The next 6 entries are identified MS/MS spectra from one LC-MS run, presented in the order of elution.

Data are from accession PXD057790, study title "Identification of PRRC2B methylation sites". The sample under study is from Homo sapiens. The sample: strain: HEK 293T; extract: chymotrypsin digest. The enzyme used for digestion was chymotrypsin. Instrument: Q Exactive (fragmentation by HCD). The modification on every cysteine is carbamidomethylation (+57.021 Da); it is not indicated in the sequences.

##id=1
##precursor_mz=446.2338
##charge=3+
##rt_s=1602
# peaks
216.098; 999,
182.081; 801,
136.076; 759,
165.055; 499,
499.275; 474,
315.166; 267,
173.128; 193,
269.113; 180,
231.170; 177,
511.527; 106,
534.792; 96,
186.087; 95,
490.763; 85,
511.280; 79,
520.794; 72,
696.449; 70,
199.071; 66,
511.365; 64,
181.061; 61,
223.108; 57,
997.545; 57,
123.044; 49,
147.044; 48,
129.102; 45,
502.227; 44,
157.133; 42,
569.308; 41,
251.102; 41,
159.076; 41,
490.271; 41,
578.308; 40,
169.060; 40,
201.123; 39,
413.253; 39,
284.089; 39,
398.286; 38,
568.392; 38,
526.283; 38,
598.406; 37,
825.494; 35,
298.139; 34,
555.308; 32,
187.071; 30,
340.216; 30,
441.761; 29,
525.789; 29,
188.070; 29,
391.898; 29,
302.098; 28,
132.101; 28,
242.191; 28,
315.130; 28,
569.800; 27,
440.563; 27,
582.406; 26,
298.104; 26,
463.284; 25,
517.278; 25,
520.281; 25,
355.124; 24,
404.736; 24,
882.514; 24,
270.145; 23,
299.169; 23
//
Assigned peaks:
182.081 y1
269.113 y2
398.286 b3
568.392 b5
696.449 b6
825.494 b7
413.253 b7 2+
882.514 b8
441.761 b8 2+
997.545 b9
499.275 b9 2+
534.792 b10 2+
578.308 b11 2+
251.102 y2-H2O
340.216 b6-NH3 2+
404.736 b7-NH3 2+
490.271 b9-H2O 2+
490.763 b9-NH3 2+
525.789 b10-H2O 2+
526.283 b10-NH3 2+
569.308 b11-H2O 2+
569.800 b11-NH3 2+
159.076 internal AS
169.060 internal EG-H2O
186.087 internal GQ
187.071 internal EG
284.089 internal EGD-H2O
299.169 internal LGQ
302.098 internal EGD
315.130 internal GQE
136.076 Y immonium
Likeliest peptide: RKILGQEGDASY
ID confidence: 99%
Alternatives: none
Explained intensity: 50%
Bonds covered: 8 of 11
Stretches of unproven order: R1-I3, L4-G5

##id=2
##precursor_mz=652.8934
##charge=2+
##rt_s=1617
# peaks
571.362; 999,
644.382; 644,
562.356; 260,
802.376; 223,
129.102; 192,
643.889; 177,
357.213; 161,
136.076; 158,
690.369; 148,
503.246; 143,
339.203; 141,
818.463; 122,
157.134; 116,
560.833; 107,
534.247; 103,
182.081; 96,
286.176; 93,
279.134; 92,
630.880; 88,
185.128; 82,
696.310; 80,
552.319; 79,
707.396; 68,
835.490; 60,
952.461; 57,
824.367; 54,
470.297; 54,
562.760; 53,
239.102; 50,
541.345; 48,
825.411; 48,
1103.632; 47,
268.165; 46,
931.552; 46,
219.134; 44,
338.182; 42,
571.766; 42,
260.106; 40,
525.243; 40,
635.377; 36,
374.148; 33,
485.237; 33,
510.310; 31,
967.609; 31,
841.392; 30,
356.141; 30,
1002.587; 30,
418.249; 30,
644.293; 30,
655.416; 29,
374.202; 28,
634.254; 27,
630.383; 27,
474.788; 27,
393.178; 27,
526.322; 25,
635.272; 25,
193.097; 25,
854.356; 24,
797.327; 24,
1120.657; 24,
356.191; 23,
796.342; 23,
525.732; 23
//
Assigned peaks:
182.081 y1
338.182 y2
707.396 y6
835.490 y7
418.249 y7 2+
474.788 y8 2+
510.310 y9 2+
1120.657 y10
560.833 y10 2+
185.128 b2
286.176 b3
357.213 b4
470.297 b5
655.416 b7
967.609 b10
562.356 b11 2+
690.369 y6-NH3
818.463 y7-NH3
931.552 y8-NH3
1002.587 y9-NH3
1103.632 y10-NH3
552.319 y10-NH3 2+
268.165 b3-H2O
339.203 b4-H2O
157.134 a2
643.889 p-H2O 2+
644.382 p-NH3 2+
136.076 Y immonium
Likeliest peptide: AITAIKGVGRRY
ID confidence: 99%
Alternatives: none
Explained intensity: 50%
Bonds covered: 8 of 11
Stretches of unproven order: A1-I2, V8-R10

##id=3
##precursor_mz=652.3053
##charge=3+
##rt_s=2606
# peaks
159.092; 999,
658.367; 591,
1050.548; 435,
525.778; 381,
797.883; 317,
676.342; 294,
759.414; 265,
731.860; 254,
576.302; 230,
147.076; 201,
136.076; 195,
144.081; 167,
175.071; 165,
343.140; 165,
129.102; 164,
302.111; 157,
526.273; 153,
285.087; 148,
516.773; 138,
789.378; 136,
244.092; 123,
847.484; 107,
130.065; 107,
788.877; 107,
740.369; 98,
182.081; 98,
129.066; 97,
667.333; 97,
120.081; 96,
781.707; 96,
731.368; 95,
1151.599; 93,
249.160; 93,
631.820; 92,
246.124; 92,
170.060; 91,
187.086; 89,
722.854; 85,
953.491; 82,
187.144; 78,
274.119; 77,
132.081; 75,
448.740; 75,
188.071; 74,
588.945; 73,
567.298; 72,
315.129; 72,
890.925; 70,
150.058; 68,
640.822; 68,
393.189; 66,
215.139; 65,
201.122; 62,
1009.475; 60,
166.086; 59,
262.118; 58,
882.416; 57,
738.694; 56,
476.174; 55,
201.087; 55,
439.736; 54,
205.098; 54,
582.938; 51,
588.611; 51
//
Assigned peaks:
205.098 y1
658.367 y5
759.414 y6
448.740 y7 2+
953.491 y8
1050.548 y9
525.778 y9 2+
1151.599 y10
576.302 y10 2+
640.822 y11 2+
676.342 y12 2+
740.369 y13 2+
797.883 y14 2+
890.925 y15 2+
175.071 b2
476.174 b4
187.086 y1-H2O
439.736 y7-H2O 2+
516.773 y9-H2O 2+
567.298 y10-H2O 2+
631.820 y11-H2O 2+
667.333 y12-H2O 2+
731.368 y13-H2O 2+
731.860 y13-NH3 2+
788.877 y14-H2O 2+
789.378 y14-NH3 2+
882.416 y15-NH3 2+
343.140 b3-H2O
147.076 a2
201.087 internal AE
201.122 internal SL
244.092 internal DQ
246.124 internal SW-CO
274.119 internal SW
302.111 internal WD
315.129 internal DQA
393.189 internal TPGH
159.092 W immonium
Likeliest peptide: SSWDQAETPGHTPSLRW
ID confidence: 99%
Alternatives: none
Explained intensity: 73%
Bonds covered: 12 of 16
Stretches of unproven order: P13-R16

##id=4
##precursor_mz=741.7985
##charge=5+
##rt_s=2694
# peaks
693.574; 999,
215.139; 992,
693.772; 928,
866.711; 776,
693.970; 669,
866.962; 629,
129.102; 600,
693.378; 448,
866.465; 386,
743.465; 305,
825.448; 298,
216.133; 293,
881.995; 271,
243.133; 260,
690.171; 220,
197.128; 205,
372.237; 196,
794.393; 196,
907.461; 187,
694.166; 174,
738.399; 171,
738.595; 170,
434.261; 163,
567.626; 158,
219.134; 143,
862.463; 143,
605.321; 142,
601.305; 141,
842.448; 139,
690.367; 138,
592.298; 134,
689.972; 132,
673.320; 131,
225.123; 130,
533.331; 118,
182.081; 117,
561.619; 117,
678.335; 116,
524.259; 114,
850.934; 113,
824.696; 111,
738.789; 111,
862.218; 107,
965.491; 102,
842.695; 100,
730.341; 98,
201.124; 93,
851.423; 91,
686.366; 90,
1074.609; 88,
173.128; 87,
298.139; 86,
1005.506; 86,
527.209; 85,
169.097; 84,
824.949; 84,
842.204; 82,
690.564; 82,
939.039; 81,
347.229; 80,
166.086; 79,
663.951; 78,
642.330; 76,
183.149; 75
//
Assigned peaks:
219.134 y2
347.229 y3
434.261 y4
533.331 y5
743.465 y7
372.237 y7 2+
1074.609 y10
825.448 y16 2+
881.995 y17 2+
243.133 b2
673.320 b12 2+
794.393 b14 2+
851.423 b15 2+
201.124 y2-H2O
225.123 b2-H2O
215.139 a2
738.399 p-NH3 5+
298.139 internal PAE
527.209 internal PAEND
738.595 p-NH3 5+ isotope
Likeliest peptide: ELPAENDKPHDVEINKIISTTASKTETPIVSKSL
ID confidence: 90%
Alternatives: none
Explained intensity: 29%
Bonds covered: 12 of 33
Stretches of unproven order: E1-L2, P3-V12, E13-I14, K16-I17, S19-K24, T25-T27, P28-I29, S33-L34

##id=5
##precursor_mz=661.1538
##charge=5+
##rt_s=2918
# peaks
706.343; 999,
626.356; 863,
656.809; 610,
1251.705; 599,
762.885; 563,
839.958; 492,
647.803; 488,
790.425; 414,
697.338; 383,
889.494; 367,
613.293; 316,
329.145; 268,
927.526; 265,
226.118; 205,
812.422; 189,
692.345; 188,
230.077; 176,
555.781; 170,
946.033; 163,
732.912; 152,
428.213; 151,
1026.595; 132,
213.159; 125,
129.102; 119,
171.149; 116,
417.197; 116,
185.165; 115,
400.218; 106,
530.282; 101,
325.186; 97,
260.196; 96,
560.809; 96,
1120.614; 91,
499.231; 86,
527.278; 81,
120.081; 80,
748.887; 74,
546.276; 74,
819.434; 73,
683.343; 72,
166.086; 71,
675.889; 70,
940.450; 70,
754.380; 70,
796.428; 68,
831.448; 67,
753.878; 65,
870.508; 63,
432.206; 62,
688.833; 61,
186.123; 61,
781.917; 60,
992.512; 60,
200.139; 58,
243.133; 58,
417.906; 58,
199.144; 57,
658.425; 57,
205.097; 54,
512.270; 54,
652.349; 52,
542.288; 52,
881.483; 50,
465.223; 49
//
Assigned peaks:
260.196 y2
658.425 y5
870.508 y7
927.526 y8
1026.595 y9
1251.705 y11
626.356 y11 2+
417.906 y11 3+
675.889 y12 2+
732.912 y13 2+
790.425 y14 2+
839.958 y15 2+
889.494 y16 2+
946.033 y17 2+
754.380 b6
940.450 b8
555.781 b10 2+
613.293 b11 2+
656.809 b12 2+
706.343 b13 2+
762.885 b14 2+
812.422 b15 2+
781.917 y14-NH3 2+
831.448 y15-NH3 2+
226.118 b2-H2O
647.803 b12-H2O 2+
697.338 b13-H2O 2+
753.878 b14-H2O 2+
171.149 internal VV-CO
185.165 internal VI-CO
199.144 internal VV
213.159 internal VI
230.077 internal DN
243.133 internal LE
325.186 internal VPQ
329.145 internal QEA
428.213 internal VVDN
Likeliest peptide: KDRPQEADGIDSVIVVDNVPQVGPDRLEKL
ID confidence: 99%
Alternatives: none
Explained intensity: 81%
Bonds covered: 17 of 29
Stretches of unproven order: K1-E6, A7-D8, G9-I10, P20-Q21, P24-D25, R26-E28, K29-L30

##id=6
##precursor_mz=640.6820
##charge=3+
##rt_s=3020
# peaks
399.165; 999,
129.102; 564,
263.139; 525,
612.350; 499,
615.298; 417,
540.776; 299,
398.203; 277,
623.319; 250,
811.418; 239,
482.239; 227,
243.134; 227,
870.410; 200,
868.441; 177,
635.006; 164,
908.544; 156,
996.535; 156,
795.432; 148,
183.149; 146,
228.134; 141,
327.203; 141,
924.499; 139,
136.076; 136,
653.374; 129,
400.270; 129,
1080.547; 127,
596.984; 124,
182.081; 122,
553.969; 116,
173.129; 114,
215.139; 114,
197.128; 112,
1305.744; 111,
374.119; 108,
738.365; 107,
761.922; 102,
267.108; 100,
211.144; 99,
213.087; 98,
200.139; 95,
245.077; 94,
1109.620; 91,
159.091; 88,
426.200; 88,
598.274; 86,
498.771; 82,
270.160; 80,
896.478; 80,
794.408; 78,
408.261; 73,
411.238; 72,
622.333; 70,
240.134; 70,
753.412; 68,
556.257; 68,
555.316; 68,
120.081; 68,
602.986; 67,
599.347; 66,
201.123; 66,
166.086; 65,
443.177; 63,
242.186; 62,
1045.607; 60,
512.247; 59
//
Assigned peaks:
398.203 y3
753.412 y6
868.441 y7
996.535 y8
498.771 y8 2+
1109.620 y9
555.316 y9 2+
1305.744 y11
653.374 y11 2+
896.478 y15 2+
615.298 b5
811.418 b7
924.499 b8
761.922 b13 2+
243.134 y2-H2O
240.134 b2-H2O
598.274 b5-NH3
635.006 p-NH3 3+
374.119 internal EDE
Likeliest peptide: KEDEIPVLKDELIHEL
ID confidence: 90%
Alternatives: none
Explained intensity: 28%
Bonds covered: 7 of 15
Stretches of unproven order: E2-I5, P6-V7, E11-I13, H14-L16